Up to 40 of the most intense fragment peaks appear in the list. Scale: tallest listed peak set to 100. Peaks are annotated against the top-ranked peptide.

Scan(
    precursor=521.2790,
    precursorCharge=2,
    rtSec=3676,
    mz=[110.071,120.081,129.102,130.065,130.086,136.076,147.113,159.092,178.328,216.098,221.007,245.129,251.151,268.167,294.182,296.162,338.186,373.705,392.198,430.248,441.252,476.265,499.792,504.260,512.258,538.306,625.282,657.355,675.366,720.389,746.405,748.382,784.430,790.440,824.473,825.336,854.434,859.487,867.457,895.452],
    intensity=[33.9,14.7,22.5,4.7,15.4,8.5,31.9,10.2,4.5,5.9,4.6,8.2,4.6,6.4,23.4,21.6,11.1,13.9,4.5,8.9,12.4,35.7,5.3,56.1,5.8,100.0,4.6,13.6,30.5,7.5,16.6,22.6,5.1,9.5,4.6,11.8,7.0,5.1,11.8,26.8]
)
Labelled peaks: 110.07 = imm(H), 120.08 = imm(F), 129.10 = y1-H2O, 130.09 = y1-NH3, 147.11 = y1, 245.13 = internal PF, 268.17 = a3, 294.18 = y2, 296.16 = b3, 338.19 = y5++, 373.71 = y6++, 392.20 = internal PFF, 430.25 = y7++, 441.25 = y3, 476.27 = a5, 504.26 = b5, 538.31 = y4, 675.37 = y5, 720.39 = a7, 746.41 = y6, 748.38 = b7, 859.49 = y7, 867.46 = a8, 895.45 = b8
Suggested sequence: [Gln->pyro-Glu]-QALAHPFFK, confident
Modified residues: cyclisation to pyroglutamate on the N-terminus
Elemental formula: C52H72N12O11
Precursor error: -0.9 ppm
Bond coverage: 7 of 8
Measured neutral mass: 1040.543 Da

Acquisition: Species in the dataset: Yarrowia lipolytica and Rhodotorula toruloides. Recorded for this sample: strain: IFO0880; material: cells; method: label-free data-dependent acquisition, Orbitrap Fusion Lumos. Protease for the digest: trypsin. These are HCD spectra.